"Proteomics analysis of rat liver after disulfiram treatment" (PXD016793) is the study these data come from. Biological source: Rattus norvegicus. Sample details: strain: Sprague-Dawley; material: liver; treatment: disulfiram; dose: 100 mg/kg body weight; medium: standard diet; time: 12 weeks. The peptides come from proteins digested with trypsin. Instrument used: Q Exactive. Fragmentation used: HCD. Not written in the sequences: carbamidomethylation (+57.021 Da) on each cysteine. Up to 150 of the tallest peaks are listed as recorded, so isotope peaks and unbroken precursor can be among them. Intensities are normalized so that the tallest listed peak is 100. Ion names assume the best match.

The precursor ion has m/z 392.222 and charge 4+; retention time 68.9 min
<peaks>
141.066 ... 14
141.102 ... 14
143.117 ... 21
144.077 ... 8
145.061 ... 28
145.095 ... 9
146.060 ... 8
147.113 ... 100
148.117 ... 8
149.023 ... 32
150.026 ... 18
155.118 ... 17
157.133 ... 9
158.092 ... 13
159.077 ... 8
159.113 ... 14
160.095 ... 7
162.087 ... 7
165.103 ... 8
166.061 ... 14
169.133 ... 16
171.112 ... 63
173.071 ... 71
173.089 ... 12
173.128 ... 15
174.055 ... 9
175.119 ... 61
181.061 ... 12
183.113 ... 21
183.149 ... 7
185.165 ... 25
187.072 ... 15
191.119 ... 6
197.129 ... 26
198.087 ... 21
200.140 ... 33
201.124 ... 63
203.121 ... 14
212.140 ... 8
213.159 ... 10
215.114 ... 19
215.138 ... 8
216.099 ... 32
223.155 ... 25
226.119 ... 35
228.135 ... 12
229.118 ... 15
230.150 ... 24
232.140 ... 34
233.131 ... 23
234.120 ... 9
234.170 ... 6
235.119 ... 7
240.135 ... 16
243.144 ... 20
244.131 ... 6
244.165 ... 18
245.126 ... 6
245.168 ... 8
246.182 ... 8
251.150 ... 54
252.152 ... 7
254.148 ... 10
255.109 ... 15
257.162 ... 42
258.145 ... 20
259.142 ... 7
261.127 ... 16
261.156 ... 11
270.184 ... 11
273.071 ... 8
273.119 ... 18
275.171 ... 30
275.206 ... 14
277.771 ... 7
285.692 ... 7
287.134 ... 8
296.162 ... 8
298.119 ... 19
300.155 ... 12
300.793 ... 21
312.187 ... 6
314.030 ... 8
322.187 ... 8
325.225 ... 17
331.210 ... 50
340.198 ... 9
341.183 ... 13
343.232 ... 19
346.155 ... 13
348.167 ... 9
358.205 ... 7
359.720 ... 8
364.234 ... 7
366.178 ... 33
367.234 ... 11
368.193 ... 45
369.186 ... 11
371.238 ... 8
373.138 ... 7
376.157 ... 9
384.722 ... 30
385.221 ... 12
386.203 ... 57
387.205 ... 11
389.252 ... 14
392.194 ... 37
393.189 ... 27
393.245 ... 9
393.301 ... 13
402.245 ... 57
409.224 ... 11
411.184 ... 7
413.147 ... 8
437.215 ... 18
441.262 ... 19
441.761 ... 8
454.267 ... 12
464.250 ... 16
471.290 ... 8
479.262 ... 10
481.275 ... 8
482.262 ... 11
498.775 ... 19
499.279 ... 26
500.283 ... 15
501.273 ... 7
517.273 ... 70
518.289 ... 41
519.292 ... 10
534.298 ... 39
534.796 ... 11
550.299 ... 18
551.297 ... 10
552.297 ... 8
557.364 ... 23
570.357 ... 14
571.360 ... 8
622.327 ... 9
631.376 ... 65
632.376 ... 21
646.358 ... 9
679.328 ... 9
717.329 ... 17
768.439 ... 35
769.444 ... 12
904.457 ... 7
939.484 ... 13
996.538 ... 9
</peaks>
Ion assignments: 147.113 [y(1) +K], 275.206 [y(2) +K], 389.252 [y(3) +N], 518.289 [y(4) +E], 631.376 [y(5) +L], 768.439 [y(6) +H], 384.722 [y(6)(2+)], 441.262 [y(7)(2+) +L], 996.538 [y(8) +D], 498.775 [y(8)(2+)], 534.298 [y(9)(2+) +A], 171.112 [b(2) +LG], 258.145 [b(3) +S], 386.203 [b(4) +Q], 499.279 [b(5) +L], 371.238 [y(3)-18], 500.283 [y(4)-18], 501.273 [y(4)-17], 646.358 [y(11)-17(2+)], 240.135 [b(3)-18], 368.193 [b(4)-18], 481.275 [b(5)-18], 482.262 [b(5)-17], 143.117 [a(2)], 230.150 [a(3)], 358.205 [a(4)], 471.290 [a(5)], 255.109 [internal-GSQ-18], 273.119 [internal-GSQ], 300.155 [internal-LAD], 364.234 [internal-LHL], 366.178 [internal-DLH], 437.215 [internal-ADLH], 479.262 [internal-DLHL], 148.117 [y(1) M+1], 385.221 [y(6)(2+) M+1], 387.205 [b(4) M+1], 441.761 [y(7)(2+) M+1], 519.292 [y(4) M+1], 534.796 [y(9)(2+) M+1], 632.376 [y(5) M+1], 769.444 [y(6) M+1]
Peptide candidates:
1. LGSQLADLHLENKK (high)
Mods: none | Calculated mass: 1564.8573 Da | Bond coverage: 12 of 13 | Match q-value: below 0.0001 | Taxon: Rattus norvegicus | Precursor neutral mass: 1564.859 Da